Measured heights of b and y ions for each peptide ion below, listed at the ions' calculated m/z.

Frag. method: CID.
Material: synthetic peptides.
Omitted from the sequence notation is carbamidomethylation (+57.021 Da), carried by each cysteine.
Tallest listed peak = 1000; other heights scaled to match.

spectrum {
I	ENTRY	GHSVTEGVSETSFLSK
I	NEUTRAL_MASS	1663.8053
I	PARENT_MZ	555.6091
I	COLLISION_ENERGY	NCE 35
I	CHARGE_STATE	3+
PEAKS
(997.520 | 11) = y_9
(983.443 | 23) = b_10
(898.452 | 763) = y_8
(854.400 | 75) = b_9
(811.420 | 287) = y_7
(804.399 | 27) = y_15++
(767.368 | 917) = b_8
(759.857 | 364) = b_15++
(716.341 | 492) = b_14++
(692.354 | 37) = y_13++
(682.377 | 787) = y_6
(668.300 | 411) = b_7
(659.799 | 148) = b_13++
(642.820 | 92) = y_12++
(611.278 | 118) = b_6
(592.296 | 70) = y_11++
(586.265 | 274) = b_12++
(581.329 | 569) = y_5
(542.749 | 372) = b_11++
(527.774 | 538) = y_10++
(499.264 | 139) = y_9++
(494.297 | 542) = y_4
(492.225 | 289) = b_10++
(482.236 | 61) = b_5
(449.729 | 996) = y_8++
(427.704 | 452) = b_9++
(406.213 | 65) = y_7++
(384.188 | 1000) = b_8++
(381.188 | 87) = b_4
(347.229 | 125) = y_3
(341.692 | 64) = y_6++
(334.654 | 60) = b_7++
(306.143 | 14) = b_6++
(291.168 | 22) = y_5++
(282.120 | 29) = b_3
(234.145 | 249) = y_2
(195.088 | 22) = b_2
(174.118 | 2) = y_3++
}

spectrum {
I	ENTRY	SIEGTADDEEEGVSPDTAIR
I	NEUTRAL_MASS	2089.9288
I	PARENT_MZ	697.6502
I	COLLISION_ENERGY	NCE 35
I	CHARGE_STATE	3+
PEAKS
(1532.671 | 1) = y_14
(1419.576 | 101) = b_14
(1417.644 | 3) = y_13
(1332.544 | 154) = b_13
(1302.617 | 8) = y_12
(1233.475 | 494) = b_12
(1176.454 | 78) = b_11
(1173.575 | 3) = y_11
(1047.411 | 64) = b_10
(1044.532 | 18) = y_10
(918.369 | 41) = b_9
(915.489 | 85) = y_9
(858.468 | 35) = y_8
(852.882 | 156) = y_16++
(802.358 | 304) = y_15++
(789.326 | 27) = b_8
(766.839 | 199) = y_14++
(759.400 | 890) = y_7
(709.326 | 14) = y_13++
(674.299 | 108) = b_7
(672.367 | 1000) = y_6
(651.812 | 31) = y_12++
(587.291 | 17) = y_11++
(575.315 | 44) = y_5
(559.272 | 70) = b_6
(522.770 | 86) = y_10++
(488.235 | 109) = b_5
(460.288 | 26) = y_4
(458.248 | 25) = y_9++
(429.738 | 11) = y_8++
(387.187 | 30) = b_4
(380.203 | 198) = y_7++
(359.240 | 22) = y_3
(336.687 | 105) = y_6++
(330.166 | 105) = b_3
(288.203 | 34) = y_2
(288.161 | 34) = y_5++
(201.123 | 53) = b_2
}

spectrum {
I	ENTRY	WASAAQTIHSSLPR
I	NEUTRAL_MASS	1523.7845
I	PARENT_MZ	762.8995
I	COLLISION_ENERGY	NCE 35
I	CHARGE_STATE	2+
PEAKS
(1350.680 | 20) = b_13
(1338.712 | 11) = y_13
(1267.675 | 161) = y_12
(1253.627 | 232) = b_12
(1180.643 | 73) = y_11
(1140.543 | 73) = b_11
(1109.606 | 344) = y_10
(1053.511 | 114) = b_10
(1038.569 | 500) = y_9
(966.479 | 342) = b_9
(910.510 | 592) = y_8
(829.420 | 72) = b_8
(809.463 | 352) = y_7
(716.336 | 44) = b_7
(696.379 | 1000) = y_6
(675.844 | 25) = b_13++
(669.860 | 131) = y_13++
(634.341 | 894) = y_12++
(627.317 | 10) = b_12++
(615.289 | 80) = b_6
(590.825 | 178) = y_11++
(559.320 | 589) = y_5
(555.307 | 120) = y_10++
(527.259 | 27) = b_10++
(519.788 | 49) = y_9++
(487.230 | 62) = b_5
(472.288 | 177) = y_4
(455.759 | 19) = y_8++
(416.193 | 25) = b_4
(385.256 | 88) = y_3
(345.156 | 46) = b_3
(272.172 | 172) = y_2
(258.124 | 61) = b_2
}

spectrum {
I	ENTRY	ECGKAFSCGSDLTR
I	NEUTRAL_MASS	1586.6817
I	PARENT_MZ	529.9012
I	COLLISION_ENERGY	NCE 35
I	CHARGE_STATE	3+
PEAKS
(1199.446 | 1) = b_11
(1113.499 | 1) = y_10
(1042.462 | 1) = y_9
(997.387 | 1) = b_9
(940.365 | 4) = b_8
(895.394 | 69) = y_8
(808.362 | 131) = y_7
(780.334 | 18) = b_7
(729.827 | 21) = y_13++
(707.292 | 12) = b_13++
(693.302 | 13) = b_6
(649.812 | 843) = y_12++
(648.331 | 1000) = y_6
(600.226 | 24) = b_11++
(591.310 | 379) = y_5
(557.253 | 150) = y_10++
(546.234 | 4) = b_5
(542.713 | 9) = b_10++
(521.735 | 156) = y_9++
(504.278 | 456) = y_4
(499.197 | 13) = b_9++
(470.686 | 27) = b_8++
(448.201 | 513) = y_8++
(404.685 | 322) = y_7++
(390.671 | 152) = b_7++
(389.251 | 283) = y_3
(347.155 | 12) = b_6++
(347.102 | 12) = b_3
(324.669 | 130) = y_6++
(296.158 | 72) = y_5++
(290.081 | 37) = b_2
(276.167 | 168) = y_2
(252.642 | 14) = y_4++
(238.102 | 15) = b_4++
(195.129 | 7) = y_3++
(175.119 | 42) = y_1
}

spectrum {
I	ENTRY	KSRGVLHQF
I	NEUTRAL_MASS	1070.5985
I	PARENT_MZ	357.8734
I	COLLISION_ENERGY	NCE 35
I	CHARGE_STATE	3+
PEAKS
(778.468 | 5) = b_7
(700.378 | 3) = y_6
(643.356 | 3) = y_5
(641.409 | 4) = b_6
(544.288 | 15) = y_4
(528.325 | 11) = b_5
(472.259 | 618) = y_8++
(453.767 | 319) = b_8++
(431.204 | 24) = y_3
(429.257 | 8) = b_4
(428.743 | 8) = y_7++
(389.738 | 1000) = b_7++
(372.235 | 8) = b_3
(350.692 | 8) = y_6++
(322.182 | 4) = y_5++
(321.208 | 4) = b_6++
(294.145 | 250) = y_2
(272.648 | 2) = y_4++
(264.666 | 8) = b_5++
(216.134 | 1) = b_2
(216.106 | 1) = y_3++
(215.132 | 3) = b_4++
(186.621 | 1) = b_3++
(166.086 | 204) = y_1
}

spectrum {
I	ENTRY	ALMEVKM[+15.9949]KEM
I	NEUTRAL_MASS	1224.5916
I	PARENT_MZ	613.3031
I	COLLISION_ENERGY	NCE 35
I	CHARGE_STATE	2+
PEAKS
(1154.562 | 1) = y_9
(1076.548 | 14) = b_9
(1041.478 | 101) = y_8
(947.505 | 167) = b_8
(910.437 | 124) = y_7
(819.410 | 67) = b_7
(781.395 | 172) = y_6
(682.326 | 190) = y_5
(672.375 | 37) = b_6
(577.785 | 81) = y_9++
(554.231 | 102) = y_4
(544.280 | 113) = b_5
(538.778 | 1000) = b_9++
(521.242 | 572) = y_8++
(474.256 | 66) = b_8++
(455.722 | 49) = y_7++
(445.212 | 109) = b_4
(410.209 | 4) = b_7++
(407.196 | 53) = y_3
(391.201 | 25) = y_6++
(316.169 | 34) = b_3
(279.101 | 32) = y_2
(185.128 | 28) = b_2
}

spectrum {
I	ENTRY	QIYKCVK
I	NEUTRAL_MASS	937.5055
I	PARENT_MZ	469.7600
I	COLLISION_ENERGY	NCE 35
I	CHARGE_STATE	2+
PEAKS
(810.454 | 266) = y_6
(792.407 | 458) = b_6
(697.370 | 363) = y_5
(693.339 | 1000) = b_5
(534.307 | 97) = y_4
(533.308 | 76) = b_4
(406.212 | 320) = y_3
(405.731 | 281) = y_6++
(405.213 | 281) = b_3
(349.189 | 84) = y_5++
(347.173 | 265) = b_5++
(267.158 | 214) = b_4++
(246.181 | 29) = y_2
(242.150 | 252) = b_2
(147.113 | 192) = y_1
}

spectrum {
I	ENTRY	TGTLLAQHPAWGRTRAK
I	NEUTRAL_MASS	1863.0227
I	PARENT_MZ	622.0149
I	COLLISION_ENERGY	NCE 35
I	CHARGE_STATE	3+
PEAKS
(1179.649 | 1) = y_10
(1176.616 | 1) = b_11
(1042.590 | 11) = y_9
(990.537 | 6) = b_10
(919.500 | 2) = b_9
(881.995 | 27) = y_16++
(874.501 | 10) = y_7
(859.466 | 43) = b_16++
(853.484 | 55) = y_15++
(822.447 | 47) = b_8
(802.960 | 248) = y_14++
(746.418 | 668) = y_13++
(695.373 | 12) = b_13++
(689.876 | 1000) = y_12++
(688.421 | 26) = y_6
(685.388 | 25) = b_7
(654.358 | 340) = y_11++
(631.400 | 8) = y_5
(617.322 | 6) = b_12++
(590.328 | 344) = y_10++
(588.812 | 99) = b_11++
(557.329 | 42) = b_6
(521.799 | 173) = y_9++
(486.292 | 67) = b_5
(475.299 | 8) = y_4
(473.272 | 14) = y_8++
(460.253 | 13) = b_9++
(374.251 | 11) = y_3
(373.208 | 37) = b_4
(344.714 | 8) = y_6++
(316.204 | 3) = y_5++
(260.124 | 54) = b_3
(238.153 | 3) = y_4++
(218.150 | 3) = y_2
}